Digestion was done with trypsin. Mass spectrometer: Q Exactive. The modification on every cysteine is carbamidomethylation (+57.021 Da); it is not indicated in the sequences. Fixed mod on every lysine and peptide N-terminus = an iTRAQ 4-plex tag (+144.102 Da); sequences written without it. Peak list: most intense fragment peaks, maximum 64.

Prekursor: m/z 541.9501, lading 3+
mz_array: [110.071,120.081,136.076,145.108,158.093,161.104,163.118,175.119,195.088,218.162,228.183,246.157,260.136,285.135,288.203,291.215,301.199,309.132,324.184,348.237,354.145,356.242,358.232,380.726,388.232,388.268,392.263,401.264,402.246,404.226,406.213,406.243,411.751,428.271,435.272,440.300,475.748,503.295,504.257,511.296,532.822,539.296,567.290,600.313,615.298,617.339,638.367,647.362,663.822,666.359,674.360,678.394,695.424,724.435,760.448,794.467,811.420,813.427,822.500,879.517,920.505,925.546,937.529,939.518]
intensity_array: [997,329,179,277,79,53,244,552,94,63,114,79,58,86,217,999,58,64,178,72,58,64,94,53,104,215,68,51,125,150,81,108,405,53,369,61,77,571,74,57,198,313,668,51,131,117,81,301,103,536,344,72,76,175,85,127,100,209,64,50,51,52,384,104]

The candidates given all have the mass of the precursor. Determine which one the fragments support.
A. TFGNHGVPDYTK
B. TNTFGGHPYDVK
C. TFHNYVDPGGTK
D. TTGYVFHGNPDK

D fits best. Matches (b and y ions) = 3 for A, 2 for B, 3 for C and 14 for D.

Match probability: 0.99
Matched peaks:
291.215 y1
406.243 y2
503.295 y3
617.339 y4
674.360 y5
811.420 y6
406.213 y6++
246.157 b1
404.226 b3
567.290 b4
666.359 b5
813.427 b6
475.748 b7++
504.257 b8++
388.232 y2-H2O
600.313 y4-NH3
218.162 a1
539.296 a4
638.367 a5
195.088 int. HG
285.135 int. FH
309.132 int. HGN
110.071 Imm-H
120.081 Imm-F
136.076 Imm-Y
145.108 tag ion